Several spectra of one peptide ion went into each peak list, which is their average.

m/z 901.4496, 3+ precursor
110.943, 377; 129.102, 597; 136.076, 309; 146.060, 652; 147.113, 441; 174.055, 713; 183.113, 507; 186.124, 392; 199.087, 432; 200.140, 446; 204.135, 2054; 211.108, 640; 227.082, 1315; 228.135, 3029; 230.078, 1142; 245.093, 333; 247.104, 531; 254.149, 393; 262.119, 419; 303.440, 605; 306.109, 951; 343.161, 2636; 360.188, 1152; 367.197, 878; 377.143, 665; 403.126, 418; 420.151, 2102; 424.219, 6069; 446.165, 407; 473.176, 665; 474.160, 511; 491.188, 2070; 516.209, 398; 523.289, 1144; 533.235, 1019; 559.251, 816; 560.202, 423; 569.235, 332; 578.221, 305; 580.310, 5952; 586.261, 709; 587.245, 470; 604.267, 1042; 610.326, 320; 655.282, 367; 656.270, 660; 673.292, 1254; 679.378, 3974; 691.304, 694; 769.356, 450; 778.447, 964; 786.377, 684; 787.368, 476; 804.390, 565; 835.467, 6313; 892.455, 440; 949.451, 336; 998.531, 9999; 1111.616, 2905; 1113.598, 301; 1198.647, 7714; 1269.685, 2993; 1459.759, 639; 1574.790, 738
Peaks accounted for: 147.113 -> y(1), 610.326 -> y(5), 129.102 -> y(1)-H2O, 211.108 -> y(3)-NH3(2+), 949.451 -> y(8)-NH3, 691.304 -> y(12)-H2O(2+), 786.377 -> b(16)-H2O(2+), 136.076 -> imm. Y
Assignment: DEGKITVFAAASLTNAM[+15.9949]QDIATQYK
Assignment confidence: low
Other possibilities: GPRATMYTAQPWTIRQYAGFSTAK - very low

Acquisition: The material is from Escherichia coli. The method of fragmentation was HCD.